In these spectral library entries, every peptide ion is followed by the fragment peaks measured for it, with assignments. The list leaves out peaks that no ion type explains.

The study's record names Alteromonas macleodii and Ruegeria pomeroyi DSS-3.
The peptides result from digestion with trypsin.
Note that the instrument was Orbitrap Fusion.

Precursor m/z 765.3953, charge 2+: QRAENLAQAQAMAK
mz:175.090 ab:4.0 [int AM-CO]
mz:183.076 ab:5.1 [int AE-H2O]
mz:200.103 ab:41.8 [int AQ]
mz:200.139 ab:19.8 [y2-H2O]
mz:201.087 ab:4.9 [int AE]
mz:203.084 ab:13.6 [int AM]
mz:218.150 ab:84.7 [y2]
mz:268.141 ab:18.4 [b2-NH3]
mz:271.141 ab:28.3 [int AQA]
mz:285.167 ab:8.6 [b2]
mz:313.187 ab:5.2 [int LAQ]
mz:328.163 ab:9.9 [int QAQ]
mz:339.176 ab:4.9 [b3-NH3]
mz:349.190 ab:68.1 [y3]
mz:383.695 ab:9.4 [b7-NH3 2+]
mz:392.210 ab:5.3 [b7 2+]
mz:399.199 ab:12.8 [int AQAQ]
mz:420.227 ab:64.4 [y4]
mz:447.231 ab:7.2 [b8-H2O 2+]
mz:447.726 ab:22.3 [b8-NH3 2+]
mz:456.237 ab:56.4 [b8 2+]
mz:483.245 ab:21.0 [b9-NH3 2+]
mz:485.248 ab:25.9 [b4]
mz:491.757 ab:49.4 [b9 2+]
mz:531.263 ab:8.7 [y5-NH3]
mz:547.274 ab:17.8 [b10-NH3 2+]
mz:548.286 ab:23.1 [y5]
mz:555.783 ab:50.0 [b10 2+]
mz:582.297 ab:16.8 [b11-H2O 2+]
mz:582.793 ab:33.2 [b11-NH3 2+]
mz:591.303 ab:74.0 [b11 2+]
mz:599.292 ab:14.7 [b5]
mz:619.326 ab:27.9 [y6]
mz:684.376 ab:16.4 [a6]
mz:712.370 ab:46.7 [b6]
mz:747.386 ab:6.2 [y7]
mz:756.389 ab:49.0 [parent-H2O 2+]
mz:756.887 ab:100.0 [parent-NH3 2+]
mz:783.410 ab:80.5 [b7]
mz:818.420 ab:20.3 [y8]
mz:883.470 ab:17.8 [a8]
mz:911.473 ab:44.5 [b8]
mz:954.510 ab:24.0 [a9]
mz:982.503 ab:49.3 [b9]
mz:1082.570 ab:18.7 [a10]
mz:1110.566 ab:47.6 [b10]
mz:1153.606 ab:39.1 [a11]
mz:1181.609 ab:48.6 [b11]
mz:1284.643 ab:34.7 [a12]
mz:1312.639 ab:34.0 [b12]
mz:1355.689 ab:25.1 [a13]
mz:1383.683 ab:29.2 [b13]
Conf.: confident

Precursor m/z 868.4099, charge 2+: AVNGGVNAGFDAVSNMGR
mz:158.092 ab:5.4 [y1-NH3]
mz:171.113 ab:17.0 [b2]
mz:172.071 ab:13.7 [int NG]
mz:175.119 ab:16.7 [y1]
mz:186.087 ab:5.6 [int NA]
mz:214.118 ab:8.2 [int VN]
mz:229.093 ab:36.8 [int NGG]
mz:232.140 ab:12.5 [y2]
mz:243.109 ab:3.2 [int NAG]
mz:271.140 ab:3.8 [int VNG]
mz:285.155 ab:13.8 [b3]
mz:328.161 ab:15.3 [int VNGG]
mz:342.177 ab:4.7 [b4]
mz:363.181 ab:8.9 [y3]
mz:381.186 ab:4.5 [b5-H2O]
mz:382.170 ab:21.2 [b5-NH3]
mz:399.198 ab:19.7 [b5]
mz:470.273 ab:8.3 [a6]
mz:477.224 ab:10.2 [y4]
mz:481.242 ab:5.6 [b6-NH3]
mz:498.267 ab:3.6 [b6]
mz:564.255 ab:48.4 [y5]
mz:595.283 ab:4.4 [b7-NH3]
mz:612.307 ab:3.7 [b7]
mz:663.325 ab:16.8 [y6]
mz:666.322 ab:6.5 [b8-NH3]
mz:683.353 ab:5.6 [b8]
mz:734.361 ab:45.6 [y7]
mz:849.388 ab:35.0 [y8]
mz:996.454 ab:22.6 [y9]
mz:1053.477 ab:100.0 [y10]
mz:1124.514 ab:45.9 [y11]
mz:1220.557 ab:3.6 [y12-H2O]
mz:1221.533 ab:15.5 [y12-NH3]
mz:1238.558 ab:94.1 [y12]
mz:1337.624 ab:17.0 [y13]
mz:1394.650 ab:14.0 [y14]
mz:1451.669 ab:23.0 [y15]
mz:1548.675 ab:4.1 [y16-NH3]
mz:1565.714 ab:7.4 [y16]
Conf.: confident

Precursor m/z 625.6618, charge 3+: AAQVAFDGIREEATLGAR
mz:158.092 ab:5.9 [y1-NH3]
mz:171.113 ab:4.9 [int VA]
mz:175.119 ab:13.9 [y1]
mz:187.144 ab:33.0 [int TL-CO]
mz:191.117 ab:4.9 [int AF-CO]
mz:197.128 ab:9.3 [int TL-H2O]
mz:200.103 ab:12.4 [int AQ]
mz:200.139 ab:11.4 [int QV-CO]
mz:215.139 ab:20.1 [int TL]
mz:219.112 ab:2.6 [int AF]
mz:228.134 ab:6.0 [int QV]
mz:242.150 ab:3.5 [int LGA]
mz:243.145 ab:3.8 [a3]
mz:263.103 ab:2.4 [int FD]
mz:271.140 ab:44.1 [b3]
mz:286.151 ab:5.6 [y3-NH3]
mz:299.170 ab:4.5 [int AQV]
mz:303.177 ab:5.0 [y3]
mz:342.213 ab:4.0 [a4]
mz:353.181 ab:2.7 [b4-NH3]
mz:370.208 ab:7.5 [b4]
mz:416.262 ab:3.1 [y4]
mz:441.248 ab:2.4 [b5]
mz:500.284 ab:2.6 [y5-NH3]
mz:501.769 ab:4.5 [y9 2+]
mz:517.310 ab:4.0 [y5]
mz:558.312 ab:2.5 [y10 2+]
mz:586.822 ab:79.4 [y11 2+]
mz:588.340 ab:10.9 [y6]
mz:635.824 ab:2.7 [y12-NH3 2+]
mz:644.335 ab:20.8 [y12 2+]
mz:709.360 ab:2.4 [y13-NH3 2+]
mz:717.388 ab:5.2 [y7]
mz:717.869 ab:38.2 [y13 2+]
mz:744.381 ab:4.0 [y14-H2O 2+]
mz:753.387 ab:100.0 [y14 2+]
mz:793.917 ab:2.5 [y15-H2O 2+]
mz:802.922 ab:68.5 [y15 2+]
mz:846.429 ab:7.0 [y8]
mz:857.949 ab:2.5 [y16-H2O 2+]
mz:858.439 ab:16.6 [y16-NH3 2+]
mz:866.951 ab:15.1 [y16 2+]
mz:1155.614 ab:2.6 [y11-NH3]
mz:1270.640 ab:2.6 [y12-NH3]
Conf.: confident

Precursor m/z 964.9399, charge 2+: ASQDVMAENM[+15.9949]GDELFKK
mz:159.076 ab:12.7 [b2]
mz:187.107 ab:6.8 [int DV-CO]
mz:198.087 ab:6.8 [int SQ-H2O]
mz:203.084 ab:5.0 [int MA]
mz:215.103 ab:11.4 [int DV]
mz:216.099 ab:14.4 [int SQ]
mz:244.092 ab:53.2 [int QD]
mz:257.198 ab:5.9 [y2-H2O]
mz:269.125 ab:14.0 [b3-H2O]
mz:275.208 ab:25.5 [y2]
mz:276.170 ab:16.3 [int FK]
mz:287.135 ab:14.3 [b3]
mz:313.114 ab:4.7 [int SQD-H2O]
mz:331.124 ab:40.0 [int SQD]
mz:343.163 ab:14.6 [int QDV]
mz:346.142 ab:8.9 [int DVM]
mz:384.150 ab:16.5 [b4-H2O]
mz:402.161 ab:100.0 [b4]
mz:417.181 ab:7.6 [int DVMA]
mz:422.276 ab:24.2 [y3]
mz:430.191 ab:10.5 [int SQDV]
mz:473.236 ab:28.3 [a5]
mz:483.220 ab:19.6 [b5-H2O]
mz:484.205 ab:8.0 [b5-NH3]
mz:501.229 ab:34.5 [b5]
mz:535.360 ab:18.6 [y4]
mz:614.259 ab:7.8 [b6-H2O]
mz:632.270 ab:10.7 [b6]
mz:649.305 ab:5.0 [y11 2+]
mz:664.401 ab:26.2 [y5]
mz:703.307 ab:5.1 [b7]
mz:714.823 ab:6.4 [y12 2+]
mz:836.450 ab:19.1 [y7]
mz:919.486 ab:9.2 [y8-CH4SO]
mz:932.943 ab:9.1 [parent-CH4SO 2+]
mz:933.441 ab:12.2 [parent-CH4SO 2+ isotope]
mz:983.482 ab:9.4 [y8]
mz:1033.530 ab:20.8 [y9-CH4SO]
mz:1080.502 ab:5.3 [y9-NH3]
mz:1097.530 ab:26.2 [y9]
mz:1162.572 ab:23.1 [y10-CH4SO]
mz:1208.565 ab:9.5 [y10-H2O]
mz:1226.572 ab:30.1 [y10]
mz:1233.611 ab:50.5 [y11-CH4SO]
mz:1279.599 ab:5.7 [y11-H2O]
mz:1297.607 ab:55.8 [y11]
mz:1364.650 ab:58.9 [y12-CH4SO]
mz:1410.626 ab:6.8 [y12-H2O]
mz:1428.649 ab:61.7 [y12]
mz:1463.710 ab:10.0 [y13-CH4SO]
mz:1527.715 ab:9.0 [y13]
mz:1578.750 ab:12.3 [y14-CH4SO]
mz:1642.752 ab:12.1 [y14]
Conf.: confident

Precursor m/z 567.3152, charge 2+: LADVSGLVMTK
mz:157.133 ab:100.0 [a2]
mz:169.097 ab:2.7 [int VS-H2O]
mz:171.113 ab:2.9 [int GL]
mz:185.128 ab:54.5 [b2]
mz:187.108 ab:28.0 [int VS]
mz:215.103 ab:8.0 [int DV]
mz:230.150 ab:7.5 [y2-H2O]
mz:233.094 ab:3.5 [int MT]
mz:248.160 ab:25.3 [y2]
mz:258.145 ab:21.2 [int SGL]
mz:270.181 ab:5.9 [int GLV]
mz:286.138 ab:3.1 [int ADV]
mz:300.155 ab:60.3 [b3]
mz:357.214 ab:14.3 [int VSGL]
mz:359.158 ab:5.1 [int DVSG]
mz:361.190 ab:4.6 [y3-H2O]
mz:373.173 ab:2.9 [int ADVS]
mz:379.201 ab:35.6 [y3]
mz:460.262 ab:3.2 [y4-H2O]
mz:478.269 ab:18.4 [y4]
mz:591.356 ab:3.3 [y5]
mz:648.375 ab:16.7 [y6]
mz:717.403 ab:4.7 [y7-H2O]
mz:735.406 ab:44.0 [y7]
mz:834.473 ab:11.1 [y8]
mz:949.496 ab:35.7 [y9]
mz:1020.541 ab:17.1 [y10]
Conf.: confident